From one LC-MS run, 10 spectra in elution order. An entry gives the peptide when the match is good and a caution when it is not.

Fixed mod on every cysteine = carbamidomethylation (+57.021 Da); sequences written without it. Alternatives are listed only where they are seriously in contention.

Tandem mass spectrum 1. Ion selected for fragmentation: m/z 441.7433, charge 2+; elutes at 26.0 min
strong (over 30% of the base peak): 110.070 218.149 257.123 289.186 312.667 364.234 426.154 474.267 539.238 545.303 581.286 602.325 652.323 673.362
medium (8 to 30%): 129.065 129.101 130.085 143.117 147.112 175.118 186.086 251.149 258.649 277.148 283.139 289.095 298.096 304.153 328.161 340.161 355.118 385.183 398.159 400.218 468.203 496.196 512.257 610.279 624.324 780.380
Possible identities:
1) GITVEHAR - 0.90
Molecular formula: C37H63N13O12 | Calculated mass: 881.4719 Da | Backbone bonds with an ion: 2 of 7 | Precursor neutral mass: 881.472 Da
Peak identities: immonium H (110.070) | a2 (143.117) | y1 (175.118) | y4 (512.257)
Likely interfering peptide: IIHCGAAGAGQAAK [z=3] - y1 (147.112) | y2 (218.149) | y3 (289.186) | b3 (364.234) | y5 (474.267) | y6 (545.303) | b5 (581.286) | y7 (602.325) | b6 (652.323) | y8 (673.362) | b8 (780.380)

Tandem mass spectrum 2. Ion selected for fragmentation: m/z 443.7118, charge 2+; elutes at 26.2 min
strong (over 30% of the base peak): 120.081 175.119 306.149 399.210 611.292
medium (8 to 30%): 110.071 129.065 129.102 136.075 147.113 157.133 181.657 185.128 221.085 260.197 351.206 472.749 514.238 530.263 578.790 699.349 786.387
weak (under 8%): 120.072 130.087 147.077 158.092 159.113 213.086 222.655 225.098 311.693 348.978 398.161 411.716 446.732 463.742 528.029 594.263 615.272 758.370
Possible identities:
1) GAFPDSHR - 0.99
Molecular formula: C38H55N13O12 | Calculated mass: 885.4093 Da | Backbone bonds with an ion: 5 of 7 | Precursor neutral mass: 885.409 Da
Peak identities: immonium H (110.071) | immonium F (120.081) | b2 (129.065) | y1-NH3 (158.092) | y1 (175.119) | PD internal (213.086) | SH internal (225.098) | y5^2+ (306.149) | y3 (399.210) | y4 (514.238) | y5-NH3 (594.263) | y5 (611.292)

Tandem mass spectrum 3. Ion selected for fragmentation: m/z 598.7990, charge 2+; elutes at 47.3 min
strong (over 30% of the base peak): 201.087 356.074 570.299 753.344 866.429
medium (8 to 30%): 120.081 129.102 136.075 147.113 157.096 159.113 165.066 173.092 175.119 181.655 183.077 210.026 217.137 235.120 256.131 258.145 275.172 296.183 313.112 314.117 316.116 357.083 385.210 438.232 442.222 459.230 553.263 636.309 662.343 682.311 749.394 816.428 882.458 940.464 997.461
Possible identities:
1) SSSSVIPHSPAAG - 0.60
Precursor neutral mass: 1195.583 Da
Peak identities: y7 (636.309) | y8 (749.394)
Likely interfering peptide: EAMIAEDYQK [z=2] - y1 (147.113) | b2 (201.087) | y2 (275.172) | y3 (438.232) | y4 (553.263) | y6 (753.344) | y7 (866.429) | y8 (997.461)

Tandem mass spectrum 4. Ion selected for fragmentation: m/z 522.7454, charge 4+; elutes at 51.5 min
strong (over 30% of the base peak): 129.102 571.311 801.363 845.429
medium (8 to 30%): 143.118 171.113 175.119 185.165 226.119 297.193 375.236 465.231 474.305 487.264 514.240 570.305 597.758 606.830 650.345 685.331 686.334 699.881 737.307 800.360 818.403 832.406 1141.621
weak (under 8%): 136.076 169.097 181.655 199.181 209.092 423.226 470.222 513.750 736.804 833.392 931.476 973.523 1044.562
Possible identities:
1) GEKPNTHDDAEYDAAVLSR - 0.90
Molecular formula: C87H134N26O34 | Calculated mass: 2086.9556 Da | Backbone bonds with an ion: 5 of 18 | Precursor neutral mass: 2086.952 Da
Peak identities: immonium Y (136.076) | y1 (175.119) | y3 (375.236) | y4 (474.305) | b11^2+ (597.758) | b13^2+ (736.804) | b13^2+ iso1 (737.307)
Likely interfering peptide: AVVSAPAKPGTTWQR [z=3] - b2 (171.113) | y7 (845.429) | y8 (973.523) | y9 (1044.562) | y10 (1141.621)

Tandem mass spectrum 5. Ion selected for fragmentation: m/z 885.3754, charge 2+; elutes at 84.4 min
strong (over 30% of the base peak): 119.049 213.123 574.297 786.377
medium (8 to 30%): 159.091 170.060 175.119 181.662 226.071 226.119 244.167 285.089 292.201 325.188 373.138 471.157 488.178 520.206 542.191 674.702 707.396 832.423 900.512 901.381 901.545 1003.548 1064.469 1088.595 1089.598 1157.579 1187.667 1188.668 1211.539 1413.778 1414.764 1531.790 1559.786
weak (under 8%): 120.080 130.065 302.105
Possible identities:
1) WDADAFYDPDPSASGR - 0.90
Molecular formula: C78H104N20O28 | Calculated mass: 1768.7329 Da | Backbone bonds with an ion: 6 of 15 | Precursor neutral mass: 1768.736 Da
Peak identities: immonium F (120.080) | immonium W (159.091) | y1 (175.119) | DADA internal (373.138) | b4 (488.178) | y6 (574.297) | y8 (786.377) | y10 (1064.469) | y11 (1211.539)

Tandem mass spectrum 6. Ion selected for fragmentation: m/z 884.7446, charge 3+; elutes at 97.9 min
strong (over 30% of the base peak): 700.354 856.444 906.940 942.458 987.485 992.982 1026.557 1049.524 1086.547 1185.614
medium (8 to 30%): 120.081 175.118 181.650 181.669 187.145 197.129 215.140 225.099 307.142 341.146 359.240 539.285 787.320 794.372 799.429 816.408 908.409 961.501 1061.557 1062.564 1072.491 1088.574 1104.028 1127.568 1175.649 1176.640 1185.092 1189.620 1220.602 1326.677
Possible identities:
1) ATTDFTEAANCADVVVMGVPSHGFR - 0.90
Molecular formula: C113H174N32O38S2 | Calculated mass: 2651.2108 Da | Backbone bonds with an ion: 8 of 24 | Precursor neutral mass: 2651.212 Da
Peak identities: immonium F (120.081) | y1 (175.118) | y6 (700.354) | y7 (799.429) | y8 (856.444) | b9 (908.409) | y9 (987.485) | y10 (1086.547) | y11 (1185.614)
Likely interfering peptide: LTADGVLTAPQCTHYPLAEAADAIR [z=3] - b2 (215.140) | y3 (359.240) | y10 (1026.557) | y11 (1189.620) | y12 (1326.677)

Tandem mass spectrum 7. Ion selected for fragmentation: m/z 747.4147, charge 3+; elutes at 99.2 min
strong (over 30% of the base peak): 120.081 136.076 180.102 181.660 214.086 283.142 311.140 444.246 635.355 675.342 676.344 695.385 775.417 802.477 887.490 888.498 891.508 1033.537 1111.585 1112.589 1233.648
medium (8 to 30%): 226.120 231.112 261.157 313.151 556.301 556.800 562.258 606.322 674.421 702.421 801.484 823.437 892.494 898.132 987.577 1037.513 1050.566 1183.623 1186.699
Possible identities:
1) RPLVNDPVYGSQLVTQLVNK - 0.90
Molecular formula: C100H166N28O30 | Calculated mass: 2239.2325 Da | Backbone bonds with an ion: 7 of 19 | Precursor neutral mass: 2239.222 Da
Peak identities: immonium Y (136.076) | y2 (261.157) | b10^2+ (556.301) | b10^2+ iso1 (556.800) | b6 (695.385) | y6 (702.421) | b7-NH3 (775.417) | y7 (801.484) | b8 (891.508) | b10 (1111.585) | b10 iso1 (1112.589) | y11 (1186.699)

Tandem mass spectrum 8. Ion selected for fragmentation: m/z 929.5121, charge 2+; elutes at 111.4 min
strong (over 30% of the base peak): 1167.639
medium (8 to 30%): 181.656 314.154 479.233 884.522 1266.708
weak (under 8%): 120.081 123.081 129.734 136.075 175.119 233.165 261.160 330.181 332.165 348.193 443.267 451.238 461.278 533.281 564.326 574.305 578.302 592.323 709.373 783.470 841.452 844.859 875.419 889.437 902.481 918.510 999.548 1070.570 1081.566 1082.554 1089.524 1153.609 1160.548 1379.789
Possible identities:
1) MSLFIVPADTPGIEIVR - 0.99
Molecular formula: C85H140N20O24S | Calculated mass: 1857.0070 Da | Backbone bonds with an ion: 8 of 16 | Precursor neutral mass: 1857.010 Da
Peak identities: immonium F (120.081) | y1 (175.119) | LF-CO internal (233.165) | LF internal (261.160) | b3-H2O (314.154) | SLF-H2O internal (330.181) | b3 (332.165) | SLF internal (348.193) | a4 (451.238) | SLFI internal (461.278) | b4 (479.233) | a5 (564.326) | b5-H2O (574.305) | b5 (592.323) | y7 (783.470) | y8 (884.522) | y9 (999.548) | y11 (1167.639) | y12 (1266.708) | y13 (1379.789)

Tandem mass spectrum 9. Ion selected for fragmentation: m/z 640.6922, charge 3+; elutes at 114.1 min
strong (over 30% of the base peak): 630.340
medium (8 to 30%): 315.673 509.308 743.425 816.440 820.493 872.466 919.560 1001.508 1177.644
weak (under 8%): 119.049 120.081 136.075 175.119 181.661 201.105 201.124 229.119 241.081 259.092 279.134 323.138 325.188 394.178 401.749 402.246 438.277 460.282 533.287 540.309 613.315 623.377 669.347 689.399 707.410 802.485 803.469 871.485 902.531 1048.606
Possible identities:
1) APLNLPTLVEELPMVQR - 0.99
Molecular formula: C86H146N22O25S | Calculated mass: 1919.0550 Da | Backbone bonds with an ion: 10 of 16 | Precursor neutral mass: 1919.055 Da
Peak identities: y1 (175.119) | VE-CO internal (201.124) | VE internal (229.119) | EE-H2O internal (241.081) | EE internal (259.092) | y5^2+ (315.673) | PLN internal (325.188) | y3 (402.246) | b5 (509.308) | y4 (533.287) | y5-NH3 (613.315) | y5 (630.340) | PTLVEE internal (669.347) | b7-H2O (689.399) | b7 (707.410) | y6 (743.425) | b8-H2O (802.485) | b8-NH3 (803.469) | b8 (820.493) | y7 (872.466) | b9-NH3 (902.531) | b9 (919.560) | y8 (1001.508) | b10 (1048.606) | b11 (1177.644)

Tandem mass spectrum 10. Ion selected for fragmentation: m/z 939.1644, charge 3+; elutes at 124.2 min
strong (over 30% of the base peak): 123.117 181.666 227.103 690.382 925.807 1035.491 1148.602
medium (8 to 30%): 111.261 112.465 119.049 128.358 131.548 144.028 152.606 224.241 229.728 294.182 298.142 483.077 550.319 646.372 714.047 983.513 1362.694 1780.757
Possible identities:
1) YPNLGPEVLVTNGVTLIDETGPEIFK - 0.60
Precursor neutral mass: 2814.471 Da
Peak identities: y2 (294.182) | y6 (690.382) | b9 (983.513) | y9 (1035.491) | y10 (1148.602) | y12 (1362.694)

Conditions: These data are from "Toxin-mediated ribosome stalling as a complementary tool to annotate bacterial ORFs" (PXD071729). Sample species: Mycobacterium tuberculosis H37Rv. Digested with trypsin. Spectra from Orbitrap Eclipse.